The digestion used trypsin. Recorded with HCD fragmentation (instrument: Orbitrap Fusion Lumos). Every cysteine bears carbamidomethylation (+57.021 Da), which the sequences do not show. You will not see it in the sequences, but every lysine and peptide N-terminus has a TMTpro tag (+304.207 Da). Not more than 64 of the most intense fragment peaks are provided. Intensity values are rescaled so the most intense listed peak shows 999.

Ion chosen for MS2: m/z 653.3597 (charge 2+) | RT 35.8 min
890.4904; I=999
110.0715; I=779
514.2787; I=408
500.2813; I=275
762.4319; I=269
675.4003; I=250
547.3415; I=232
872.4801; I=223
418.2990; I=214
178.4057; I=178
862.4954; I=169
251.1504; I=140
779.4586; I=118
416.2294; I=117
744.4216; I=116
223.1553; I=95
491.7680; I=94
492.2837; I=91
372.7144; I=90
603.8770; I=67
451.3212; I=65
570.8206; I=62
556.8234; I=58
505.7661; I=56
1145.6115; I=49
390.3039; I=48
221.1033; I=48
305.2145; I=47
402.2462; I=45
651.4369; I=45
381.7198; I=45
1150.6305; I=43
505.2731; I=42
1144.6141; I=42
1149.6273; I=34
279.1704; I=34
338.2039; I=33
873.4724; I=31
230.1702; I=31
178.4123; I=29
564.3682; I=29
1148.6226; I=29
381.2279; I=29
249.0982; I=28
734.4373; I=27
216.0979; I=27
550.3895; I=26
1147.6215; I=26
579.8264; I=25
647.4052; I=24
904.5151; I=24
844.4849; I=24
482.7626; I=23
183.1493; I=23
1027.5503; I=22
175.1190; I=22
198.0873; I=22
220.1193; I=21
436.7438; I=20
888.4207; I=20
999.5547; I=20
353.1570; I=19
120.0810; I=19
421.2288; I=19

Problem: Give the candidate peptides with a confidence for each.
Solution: IEQSQHLF 0.99

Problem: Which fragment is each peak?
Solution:
890.4904 b5
110.0715 imm H
514.2787 b6++
762.4319 b4
675.4003 b3
547.3415 b2
872.4801 b5-H2O
418.2990 b1
862.4954 a5
251.1504 HL internal
416.2294 y3
744.4216 b4-H2O
223.1553 HL-CO internal
570.8206 b7++
505.7661 b6-NH3++
390.3039 a1
305.2145 cleaved tag
505.2731 b6-H2O++
279.1704 y2
873.4724 b5-NH3
734.4373 a4
216.0979 QS internal
647.4052 a3
1027.5503 b6
198.0873 QS-H2O internal
888.4207 y7
999.5547 a6
353.1570 SQH internal
120.0810 imm F

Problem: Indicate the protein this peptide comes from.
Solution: Arfaptin-1 (ARFIP1, P53367), residues 290 to 297.

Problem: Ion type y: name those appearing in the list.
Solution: y2, y3 and y7.

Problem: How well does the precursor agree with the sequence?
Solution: Against the calculated m/z of 653.3597, the error is -0.1 ppm.